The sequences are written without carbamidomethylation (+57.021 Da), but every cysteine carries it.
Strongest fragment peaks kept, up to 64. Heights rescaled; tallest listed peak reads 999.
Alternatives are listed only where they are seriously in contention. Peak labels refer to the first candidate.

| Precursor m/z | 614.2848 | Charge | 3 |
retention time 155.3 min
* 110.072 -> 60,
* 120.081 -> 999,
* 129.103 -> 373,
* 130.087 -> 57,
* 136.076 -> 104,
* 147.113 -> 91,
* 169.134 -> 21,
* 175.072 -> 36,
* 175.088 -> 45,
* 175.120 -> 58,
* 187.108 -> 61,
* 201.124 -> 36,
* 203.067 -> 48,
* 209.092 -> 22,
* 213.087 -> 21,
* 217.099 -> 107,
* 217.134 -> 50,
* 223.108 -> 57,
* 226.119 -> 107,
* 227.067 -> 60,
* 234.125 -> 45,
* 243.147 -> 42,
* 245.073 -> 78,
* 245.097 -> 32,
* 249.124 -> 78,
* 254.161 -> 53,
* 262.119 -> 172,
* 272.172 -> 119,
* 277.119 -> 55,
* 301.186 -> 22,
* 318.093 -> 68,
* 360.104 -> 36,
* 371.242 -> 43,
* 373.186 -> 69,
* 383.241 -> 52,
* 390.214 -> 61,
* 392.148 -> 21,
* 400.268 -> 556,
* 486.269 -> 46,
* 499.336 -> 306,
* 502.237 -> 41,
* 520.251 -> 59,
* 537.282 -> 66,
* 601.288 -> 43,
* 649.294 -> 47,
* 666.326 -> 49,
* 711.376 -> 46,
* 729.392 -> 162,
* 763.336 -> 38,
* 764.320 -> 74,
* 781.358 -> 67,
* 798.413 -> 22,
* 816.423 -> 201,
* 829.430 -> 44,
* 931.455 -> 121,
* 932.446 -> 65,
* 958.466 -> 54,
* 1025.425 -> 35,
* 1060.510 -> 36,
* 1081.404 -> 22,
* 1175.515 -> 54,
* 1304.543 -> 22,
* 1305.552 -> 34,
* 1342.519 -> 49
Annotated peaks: [(147.113, "y1"), (400.268, "y3"), (499.336, "y4"), (729.392, "y6"), (816.423, "y7"), (931.455, "y8"), (1175.515, "y10"), (262.119, "b2"), (390.214, "b3"), (537.282, "b4"), (666.326, "b5"), (781.358, "b6"), (1025.425, "b8"), (1342.519, "b11"), (129.103, "y1-H2O"), (130.087, "y1-NH3"), (383.241, "y3-NH3"), (711.376, "y6-H2O"), (798.413, "y7-H2O"), (245.097, "b2-NH3"), (373.186, "b3-NH3"), (520.251, "b4-NH3"), (649.294, "b5-NH3"), (763.336, "b6-H2O"), (764.320, "b6-NH3"), (234.125, "a2"), (175.072, "int DS-CO"), (203.067, "int DS"), (243.147, "int NK"), (249.124, "int FE-CO"), (254.161, "int PR"), (277.119, "int FE"), (318.093, "int DSD"), (360.104, "int DED"), (392.148, "int FED"), (120.081, "imm F")]
Ranked matches:
- FNKFEDEDSDDVPRK [99%]
Modifications: none | Chemical formula: C79H117N21O30 | Bonds covered: 11 of 14 | Species: Homo sapiens | Order not shown by the fragments: F1-N2, P13-R14

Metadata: The sample comes from Homo sapiens. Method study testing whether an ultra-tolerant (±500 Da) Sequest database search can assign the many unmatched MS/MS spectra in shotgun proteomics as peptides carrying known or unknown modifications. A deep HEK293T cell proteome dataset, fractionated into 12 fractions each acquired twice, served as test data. Sample conditions: strain: HEK293T; material: cells; method: Q Exactive, data-dependent MS/MS. Fragmentation was done with HCD.